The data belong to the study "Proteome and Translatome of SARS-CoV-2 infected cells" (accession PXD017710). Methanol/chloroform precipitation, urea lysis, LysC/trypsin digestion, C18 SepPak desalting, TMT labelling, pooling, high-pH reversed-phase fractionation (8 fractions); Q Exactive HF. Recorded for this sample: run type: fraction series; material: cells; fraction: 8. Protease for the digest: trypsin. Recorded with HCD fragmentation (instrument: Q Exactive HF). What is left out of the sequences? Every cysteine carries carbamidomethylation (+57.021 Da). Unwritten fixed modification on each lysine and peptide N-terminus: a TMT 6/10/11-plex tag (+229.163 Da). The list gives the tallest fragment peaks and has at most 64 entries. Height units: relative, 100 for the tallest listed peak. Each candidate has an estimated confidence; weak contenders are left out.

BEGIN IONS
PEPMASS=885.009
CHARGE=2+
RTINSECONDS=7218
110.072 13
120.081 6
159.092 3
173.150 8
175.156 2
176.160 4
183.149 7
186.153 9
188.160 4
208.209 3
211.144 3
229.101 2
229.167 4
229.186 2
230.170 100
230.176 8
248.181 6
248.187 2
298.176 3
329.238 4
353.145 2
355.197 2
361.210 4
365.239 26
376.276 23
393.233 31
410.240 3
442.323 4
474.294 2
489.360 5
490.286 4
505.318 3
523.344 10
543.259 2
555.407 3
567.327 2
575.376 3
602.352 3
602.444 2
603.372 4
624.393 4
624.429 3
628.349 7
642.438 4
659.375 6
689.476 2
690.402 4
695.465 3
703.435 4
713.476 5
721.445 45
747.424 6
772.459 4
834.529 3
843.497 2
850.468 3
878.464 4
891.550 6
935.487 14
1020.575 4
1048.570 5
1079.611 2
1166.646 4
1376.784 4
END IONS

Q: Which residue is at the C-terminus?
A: K (lysine).

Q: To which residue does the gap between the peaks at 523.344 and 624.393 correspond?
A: Difference 101.049, in line with threonine (T) (residue mass 101.048).

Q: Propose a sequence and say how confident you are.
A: YPLSGMGLPTFK
Estimated confidence: 0.99

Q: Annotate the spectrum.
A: 120.081 F immonium | 183.149 PL-CO internal | 211.144 PL internal | 230.170 intact tag | 298.176 PLS internal | 355.197 PLSG internal | 365.239 a1 | 376.276 y1 | 393.233 b1 | 490.286 b2 | 523.344 y2 | 543.259 PLSGMG internal | 575.376 a3 | 603.372 b3 | 624.393 y3 | 690.402 b4 | 703.435 y4-H2O | 721.445 y4 | 747.424 b5 | 834.529 y5 | 850.468 a6 | 878.464 b6 | 891.550 y6 | 935.487 b7 | 1020.575 a8 | 1048.570 b8 | 1079.611 y8 | 1166.646 y9 | 1376.784 y11

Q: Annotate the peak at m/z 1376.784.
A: m/z 1376.784 is y11: the last 11 residues (PLSGMGLPTFK), charge 1+.

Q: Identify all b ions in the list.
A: b1, b2, b3, b4, b5, b6, b7 and b8.

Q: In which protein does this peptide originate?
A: Alkyldihydroxyacetonephosphate synthase, peroxisomal (AGPS, O00116), residues 118 to 129.